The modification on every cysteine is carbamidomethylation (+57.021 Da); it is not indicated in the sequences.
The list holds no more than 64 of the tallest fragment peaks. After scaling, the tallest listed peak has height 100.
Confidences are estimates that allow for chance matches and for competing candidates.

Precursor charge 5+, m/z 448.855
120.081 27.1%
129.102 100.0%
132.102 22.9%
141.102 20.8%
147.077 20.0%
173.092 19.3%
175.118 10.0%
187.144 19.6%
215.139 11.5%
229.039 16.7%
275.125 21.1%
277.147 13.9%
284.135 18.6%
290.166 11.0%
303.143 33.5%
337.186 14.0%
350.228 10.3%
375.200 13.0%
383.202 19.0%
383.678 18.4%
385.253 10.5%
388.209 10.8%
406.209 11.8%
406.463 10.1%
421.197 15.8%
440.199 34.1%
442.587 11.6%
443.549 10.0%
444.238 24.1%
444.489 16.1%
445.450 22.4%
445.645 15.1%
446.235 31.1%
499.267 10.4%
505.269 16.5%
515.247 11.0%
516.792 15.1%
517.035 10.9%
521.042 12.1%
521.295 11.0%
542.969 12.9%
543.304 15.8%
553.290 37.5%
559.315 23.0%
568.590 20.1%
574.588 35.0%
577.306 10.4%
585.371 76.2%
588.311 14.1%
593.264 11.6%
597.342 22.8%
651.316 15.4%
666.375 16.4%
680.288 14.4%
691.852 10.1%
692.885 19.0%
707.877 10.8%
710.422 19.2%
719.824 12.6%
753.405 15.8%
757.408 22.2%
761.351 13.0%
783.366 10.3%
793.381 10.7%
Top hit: KRDITLEASRENNKPRTVL (prob. 0.90)
Elemental formula: C94H166N32O31
Theoretical neutral mass: 2239.2397 Da
Bond coverage: 5 of 18
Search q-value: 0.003
From protein: Serine/threonine-protein phosphatase 2A 55 kDa regulatory subunit B alpha isoform (PPP2R2A, P63151)
Protein positions: 374-392
Organism: Homo sapiens
Precursor neutral mass: 2239.239 Da
Identified fragments:
120.081 27.1% "n/a"
129.102 100.0% "n/a"
132.102 22.9% "y1"
141.102 20.8% "n/a"
147.077 20.0% "n/a"
173.092 19.3% "n/a"
175.118 10.0% "n/a"
187.144 19.6% "n/a"
215.139 11.5% "n/a"
229.039 16.7% "n/a"
275.125 21.1% "n/a"
277.147 13.9% "n/a"
284.135 18.6% "n/a"
290.166 11.0% "n/a"
303.143 33.5% "n/a"
337.186 14.0% "n/a"
350.228 10.3% "n/a"
375.200 13.0% "n/a"
383.202 19.0% "b3-NH3"
383.678 18.4% "n/a"
385.253 10.5% "n/a"
388.209 10.8% "n/a"
406.209 11.8% "n/a"
406.463 10.1% "n/a"
421.197 15.8% "n/a"
440.199 34.1% "n/a"
442.587 11.6% "n/a"
443.549 10.0% "n/a"
444.238 24.1% "n/a"
444.489 16.1% "n/a"
445.450 22.4% "parent-NH3^5"
445.645 15.1% "n/a"
446.235 31.1% "n/a"
499.267 10.4% "b9-NH3++"
505.269 16.5% "y13+++"
515.247 11.0% "n/a"
516.792 15.1% "n/a"
517.035 10.9% "n/a"
521.042 12.1% "n/a"
521.295 11.0% "n/a"
542.969 12.9% "y14+++"
543.304 15.8% "y14+++ 13C"
553.290 37.5% "n/a"
559.315 23.0% "n/a"
568.590 20.1% "n/a"
574.588 35.0% "n/a"
577.306 10.4% "n/a"
585.371 76.2% "y5"
588.311 14.1% "n/a"
593.264 11.6% "n/a"
597.342 22.8% "n/a"
651.316 15.4% "n/a"
666.375 16.4% "n/a"
680.288 14.4% "n/a"
691.852 10.1% "n/a"
692.885 19.0% "y12++"
707.877 10.8% "n/a"
710.422 19.2% "b6-NH3"
719.824 12.6% "n/a"
753.405 15.8% "n/a"
757.408 22.2% "y13++"
761.351 13.0% "n/a"
783.366 10.3% "n/a"
793.381 10.7% "n/a"
Probably co-isolated: KTSM(+15.99)ESLIHHF (3+), giving y2 303.14, y4 553.29, y5 666.38, b6 680.29, y6 753.41, b7 793.38

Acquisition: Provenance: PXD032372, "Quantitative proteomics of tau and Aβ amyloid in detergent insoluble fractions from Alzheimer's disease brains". organism=Homo sapiens. Sample conditions: material: frontal cortex; clinical group: Alzheimer's disease. The digesting enzyme was Lys-N. Instrument: Orbitrap Eclipse (fragmentation by HCD).